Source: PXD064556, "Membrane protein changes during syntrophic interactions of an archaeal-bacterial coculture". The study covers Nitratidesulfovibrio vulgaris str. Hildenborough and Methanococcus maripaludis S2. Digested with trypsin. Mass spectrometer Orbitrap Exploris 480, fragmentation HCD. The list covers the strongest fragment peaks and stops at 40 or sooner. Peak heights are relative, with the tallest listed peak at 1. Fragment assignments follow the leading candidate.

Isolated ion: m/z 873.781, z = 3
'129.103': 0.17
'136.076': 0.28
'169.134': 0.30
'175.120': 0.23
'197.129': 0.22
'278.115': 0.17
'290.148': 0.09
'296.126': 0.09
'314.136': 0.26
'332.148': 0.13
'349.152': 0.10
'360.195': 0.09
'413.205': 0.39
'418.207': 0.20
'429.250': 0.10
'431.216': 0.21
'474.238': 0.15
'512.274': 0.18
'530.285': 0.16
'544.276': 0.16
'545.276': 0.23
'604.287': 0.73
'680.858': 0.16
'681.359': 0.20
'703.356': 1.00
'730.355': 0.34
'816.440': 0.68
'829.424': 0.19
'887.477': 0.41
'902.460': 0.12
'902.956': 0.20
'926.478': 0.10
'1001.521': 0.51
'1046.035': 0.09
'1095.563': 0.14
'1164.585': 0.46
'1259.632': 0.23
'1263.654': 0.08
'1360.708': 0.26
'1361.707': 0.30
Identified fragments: 175.120 y1 +R, 290.148 y2 +D, 418.207 y3 +Q, 604.287 y4 +W, 703.356 y5 +V, 816.440 y6 +I, 887.477 y7 +A, 1001.521 y8 +N, 1164.585 y9 +Y, 1263.654 y10 +V, 1360.708 y11 +P, 680.858 y11(2+), 332.148 b3 +ETT, 431.216 b4 +V, 530.285 b5 +V, 1259.632 b12, 902.460 b17(2+), 314.136 b3-H2O, 413.205 b4-H2O, 512.274 b5-H2O, 169.134 PV-CO internal, 197.129 PV internal, 278.115 YN internal, 349.152 YNA internal, 360.195 PVY internal, 474.238 PVYN internal, 545.276 PVYNA internal, 136.076 Y immonium, 681.359 y11(2+)+i, 902.956 b17(2+)+i, 1361.707 y11+i
Possible sequences:
  ETTVVWDKATGAPVYNAIVWQDR | very strong
Elemental formula: C119H179N31O36
Matched intensity: 86%
Backbone bonds with an ion: 14 of 22
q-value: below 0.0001
From protein: Glycerol kinase (glpK, Q726H4)
Stretches of unproven order: E1-T3, W6-A12